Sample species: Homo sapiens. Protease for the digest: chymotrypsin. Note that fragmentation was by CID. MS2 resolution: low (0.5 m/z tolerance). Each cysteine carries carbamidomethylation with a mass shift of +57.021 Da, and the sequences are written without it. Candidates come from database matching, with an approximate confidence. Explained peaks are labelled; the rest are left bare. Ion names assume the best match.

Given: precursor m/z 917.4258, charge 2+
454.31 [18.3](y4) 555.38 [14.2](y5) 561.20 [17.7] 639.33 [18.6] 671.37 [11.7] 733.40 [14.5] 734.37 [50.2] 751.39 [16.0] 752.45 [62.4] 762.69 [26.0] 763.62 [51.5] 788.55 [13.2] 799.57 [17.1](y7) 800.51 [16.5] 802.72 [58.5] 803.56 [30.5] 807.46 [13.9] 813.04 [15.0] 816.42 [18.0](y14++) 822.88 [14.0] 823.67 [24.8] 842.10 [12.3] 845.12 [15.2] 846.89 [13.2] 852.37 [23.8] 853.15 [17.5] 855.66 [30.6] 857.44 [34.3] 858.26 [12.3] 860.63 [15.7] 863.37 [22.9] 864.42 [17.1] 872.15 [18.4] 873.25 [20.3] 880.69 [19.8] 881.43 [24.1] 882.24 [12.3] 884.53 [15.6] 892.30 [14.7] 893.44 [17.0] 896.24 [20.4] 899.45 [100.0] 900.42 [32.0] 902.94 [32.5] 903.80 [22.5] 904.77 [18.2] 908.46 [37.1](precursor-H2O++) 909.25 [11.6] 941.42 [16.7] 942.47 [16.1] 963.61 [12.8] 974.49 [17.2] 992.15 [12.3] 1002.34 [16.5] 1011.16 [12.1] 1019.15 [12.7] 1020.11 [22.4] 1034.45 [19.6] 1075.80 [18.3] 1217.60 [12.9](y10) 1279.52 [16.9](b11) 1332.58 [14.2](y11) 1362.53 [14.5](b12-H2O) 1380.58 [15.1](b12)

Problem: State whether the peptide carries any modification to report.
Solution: No, there is none to report.

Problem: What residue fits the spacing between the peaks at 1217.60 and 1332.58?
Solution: A gap of 114.98 fits aspartate (D), residue mass 115.03.

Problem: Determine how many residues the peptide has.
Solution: 16 residues long.

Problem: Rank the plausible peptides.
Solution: {"TTSVLDCEEDETPKPL": 0.99}

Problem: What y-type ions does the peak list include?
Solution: y4, y5, y7, y10, y11 and y14.